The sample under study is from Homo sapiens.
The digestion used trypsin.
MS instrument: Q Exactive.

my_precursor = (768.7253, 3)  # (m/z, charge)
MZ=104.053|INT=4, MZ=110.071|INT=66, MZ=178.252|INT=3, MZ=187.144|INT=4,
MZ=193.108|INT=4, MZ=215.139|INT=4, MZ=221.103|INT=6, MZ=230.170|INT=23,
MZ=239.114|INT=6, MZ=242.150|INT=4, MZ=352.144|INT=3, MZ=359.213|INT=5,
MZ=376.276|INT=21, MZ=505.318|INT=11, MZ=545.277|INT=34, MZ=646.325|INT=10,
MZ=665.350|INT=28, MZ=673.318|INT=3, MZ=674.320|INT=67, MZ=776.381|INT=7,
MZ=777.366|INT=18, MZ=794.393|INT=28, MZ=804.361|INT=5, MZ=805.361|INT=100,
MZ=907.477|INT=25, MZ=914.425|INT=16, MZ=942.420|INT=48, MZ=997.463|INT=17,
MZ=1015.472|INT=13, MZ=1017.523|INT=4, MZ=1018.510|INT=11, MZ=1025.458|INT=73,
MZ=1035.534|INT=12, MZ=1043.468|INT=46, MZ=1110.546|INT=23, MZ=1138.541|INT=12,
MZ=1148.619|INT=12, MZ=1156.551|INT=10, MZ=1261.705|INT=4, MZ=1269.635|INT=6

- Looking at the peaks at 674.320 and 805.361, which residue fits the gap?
  A difference of 131.041 is observed; it matches methionine (M), residue mass 131.040.

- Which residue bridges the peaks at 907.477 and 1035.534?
  Gap: 128.057 | Match: glutamine (Q) | Residue mass: 128.059

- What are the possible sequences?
  1. (+229.16)-EADEMHTLLQLEC(+57.02)EK(+229.16) | 0.99

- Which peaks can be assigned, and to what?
  Imm-M (104.053) | Imm-H (110.071) | internal-TL-CO (187.144) | internal-TL (215.139) | internal-HT-H2O (221.103) | cleaved tag (230.170) | internal-HT (239.114) | internal-LQ (242.150) | b1 (359.213) | y1 (376.276) | y2 (505.318) | b3 (545.277) | a4 (646.325) | y3 (665.350) | b4 (674.320) | y4-H2O (776.381) | y4-NH3 (777.366) | y4 (794.393) | b5 (805.361) | y5 (907.477) | a6 (914.425) | b6 (942.420) | a7 (1015.472) | y6-H2O (1017.523) | y6-NH3 (1018.510) | b7-H2O (1025.458) | y6 (1035.534) | b7 (1043.468) | b8-H2O (1138.541) | y7 (1148.619) | b8 (1156.551) | y8 (1261.705) | b9 (1269.635)

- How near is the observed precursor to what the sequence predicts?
  Calculated m/z: 768.7254; error: -0.1 ppm.

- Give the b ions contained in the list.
  b1, b3, b4, b5, b6, b7, b8 and b9.